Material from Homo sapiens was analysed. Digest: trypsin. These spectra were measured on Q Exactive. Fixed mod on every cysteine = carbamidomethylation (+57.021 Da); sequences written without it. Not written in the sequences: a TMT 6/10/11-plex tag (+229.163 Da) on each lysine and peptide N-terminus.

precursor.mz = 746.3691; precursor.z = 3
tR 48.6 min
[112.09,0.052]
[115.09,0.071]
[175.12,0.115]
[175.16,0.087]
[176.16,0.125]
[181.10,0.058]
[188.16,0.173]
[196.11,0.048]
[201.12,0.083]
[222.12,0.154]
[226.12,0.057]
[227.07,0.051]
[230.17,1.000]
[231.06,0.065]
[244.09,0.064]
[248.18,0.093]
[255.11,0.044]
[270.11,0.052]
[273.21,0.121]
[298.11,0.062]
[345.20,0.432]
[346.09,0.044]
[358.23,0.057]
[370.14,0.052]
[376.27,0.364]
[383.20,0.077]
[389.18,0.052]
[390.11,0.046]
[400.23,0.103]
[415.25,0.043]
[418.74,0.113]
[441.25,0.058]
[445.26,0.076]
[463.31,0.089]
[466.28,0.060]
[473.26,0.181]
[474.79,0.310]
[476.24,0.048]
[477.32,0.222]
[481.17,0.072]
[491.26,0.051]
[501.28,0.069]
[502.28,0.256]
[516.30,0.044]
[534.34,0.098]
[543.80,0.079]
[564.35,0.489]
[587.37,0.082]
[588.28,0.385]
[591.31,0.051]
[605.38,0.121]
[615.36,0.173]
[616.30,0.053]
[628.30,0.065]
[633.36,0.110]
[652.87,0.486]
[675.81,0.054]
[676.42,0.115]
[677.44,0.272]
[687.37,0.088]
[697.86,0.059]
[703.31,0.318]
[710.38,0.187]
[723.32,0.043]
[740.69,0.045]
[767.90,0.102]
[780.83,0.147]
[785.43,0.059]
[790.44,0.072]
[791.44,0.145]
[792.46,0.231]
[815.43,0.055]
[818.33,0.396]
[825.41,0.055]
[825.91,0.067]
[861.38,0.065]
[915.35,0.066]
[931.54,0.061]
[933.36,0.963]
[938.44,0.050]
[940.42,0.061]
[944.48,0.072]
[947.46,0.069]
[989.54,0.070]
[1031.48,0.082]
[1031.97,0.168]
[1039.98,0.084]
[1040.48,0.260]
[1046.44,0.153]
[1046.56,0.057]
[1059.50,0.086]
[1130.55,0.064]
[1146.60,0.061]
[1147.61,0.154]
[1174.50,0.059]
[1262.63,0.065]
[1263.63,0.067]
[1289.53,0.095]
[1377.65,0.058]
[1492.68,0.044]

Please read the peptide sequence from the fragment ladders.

The precursor ion (m/z 746.3691, charge 3+) has a neutral mass of 2236.085 Da.

y ions in order from the C-terminus, measured from water plus a proton (19.018):
y1 376.27: +357.25 = K(+229.16)
y2 477.32: +101.05 = T
y3 564.35: +87.03 = S
y4 677.44: +113.09 = L/I
y5 792.46: +115.02 = D
Last y ion to MH+: 1444.63 = a stretch that the mass alone does not identify

Starting from a proton (1.007), the b series reads from the N-terminus:
b1 345.20: +344.19 = D with the terminal +229.16
b2 473.26: +128.06 = Q
b3 588.28: +115.02 = D
b4 703.31: +115.03 = D
b5 818.33: +115.02 = D
b6 933.36: +115.03 = D
b7 1046.44: +113.08 = L/I
b8 1174.50: +128.06 = Q
b9 1289.53: +115.03 = D

Given the precursor mass, the b ion at 1289.53 and the y ion at 792.46 break bonds that are 156.11 apart: R

Peptide: DQDDDDIQDRDISTK | calculated mass: 2236.086 Da. The mass differences alone cannot distinguish L from I.

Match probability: 99%
Matched peaks: 112.09 = imm. R-NH3, 201.12 = int(IS), 230.17 = intact tag, 231.06 = int(DD), 244.09 = int(QD), 345.20 = b1, 346.09 = int(DDD), 376.27 = y1, 445.26 = a2, 466.28 = y6-NH3^2, 473.26 = b2, 474.79 = y6^2, 477.32 = y2, 564.35 = y3, 588.28 = b3, 652.87 = y9^2, 677.44 = y4, 703.31 = b4, 710.38 = y10^2, 723.32 = b10^2, 740.69 = precursor-NH3^3, 767.90 = y11^2, 780.83 = b11^2, 792.46 = y5, 818.33 = b5, 825.41 = y12^2, 825.91 = y12^2 iso1, 915.35 = b6-H2O, 931.54 = y6-NH3, 933.36 = b6, 938.44 = y14-NH3^2, 1046.44 = b7, 1046.56 = y7-NH3, 1174.50 = b8, 1289.53 = b9